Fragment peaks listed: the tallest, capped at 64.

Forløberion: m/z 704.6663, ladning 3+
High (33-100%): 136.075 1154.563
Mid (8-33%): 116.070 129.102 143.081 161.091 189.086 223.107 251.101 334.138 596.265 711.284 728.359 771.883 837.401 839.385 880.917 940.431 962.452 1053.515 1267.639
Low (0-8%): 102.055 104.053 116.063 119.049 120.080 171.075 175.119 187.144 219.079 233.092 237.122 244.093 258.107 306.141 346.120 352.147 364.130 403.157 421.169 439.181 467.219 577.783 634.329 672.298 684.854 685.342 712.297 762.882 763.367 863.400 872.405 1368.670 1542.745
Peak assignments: 136.075 (Y immonium); 1154.563 (y9); 940.431 (y7); 161.091 (a2); 189.086 (b2); 880.917 (y15++); 771.883 (y13++); 1053.515 (y8); 962.452 (y16++); 711.284 (y5); 334.138 (b3-H2O); 839.385 (y6); 251.101 (YS internal); 596.265 (y4); 837.401 (y14++); 223.107 (YS-CO internal); 1267.639 (y10); 728.359 (y12++); 171.075 (b2-H2O); 467.219 (y3); 762.882 (y13-H2O++); 175.119 (y1); 1368.670 (y11); 1542.745 (y13); 104.053 (M immonium); 439.181 (b4); 421.169 (b4-H2O); 219.079 (SM internal); 684.854 (y11++); 763.367 (y13-NH3++); 872.405 (y15-NH3++); 634.329 (y10++); 352.147 (b3); 577.783 (y9++); 233.092 (YS-H2O internal); 102.055 (E immonium)
ID: STYSMSSTLTLTKDEYER
Estimated confidence: high, 99%
Elemental formula: C89H142N22O35S; Calculated mass: 2110.9729 Da; Share of listed intensity explained: 81%; Cleavages seen: 15 of 17; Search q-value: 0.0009; Precursor neutral mass: 2110.977 Da

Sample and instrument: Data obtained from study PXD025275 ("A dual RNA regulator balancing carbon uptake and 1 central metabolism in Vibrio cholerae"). The sample under study is from Vibrio cholerae O1 biovar El Tor str. N16961. Experimental condition: material: cell lysate immunoprecipitate; genotype: wild type with empty vector control; treatment: anti-FLAG pull-down; medium: LB; time: mid-log phase. Protease for the digest: trypsin. Which instrument and fragmentation? Q Exactive Plus and HCD.